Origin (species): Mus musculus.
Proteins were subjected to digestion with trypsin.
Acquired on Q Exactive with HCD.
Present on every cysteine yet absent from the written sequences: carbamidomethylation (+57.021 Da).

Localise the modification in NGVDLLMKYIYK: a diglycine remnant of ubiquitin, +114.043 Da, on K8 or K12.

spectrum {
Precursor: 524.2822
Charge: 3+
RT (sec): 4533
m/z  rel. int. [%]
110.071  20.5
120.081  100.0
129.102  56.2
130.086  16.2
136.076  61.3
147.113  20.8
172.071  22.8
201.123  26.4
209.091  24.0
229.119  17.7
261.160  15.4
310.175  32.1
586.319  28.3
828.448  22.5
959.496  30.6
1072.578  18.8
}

The modification sits at K8, so the peptide is NGVDLLMK(gg)YIYK. K8 fits y1 at 147.113, y2 at 310.175 and y4 at 586.319; the alternative, K12, fails to.

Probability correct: 0.99
Matched peaks: Imm-Y at 136.076 | y1-H2O at 129.102 | y2 at 310.175 | y6 at 959.496 | y4 at 586.319 | int(DL-CO) at 201.123 | b2 at 172.071 | y5 at 828.448 | y1 at 147.113 | y7 at 1072.578 | int(DL) at 229.119 | y1-NH3 at 130.086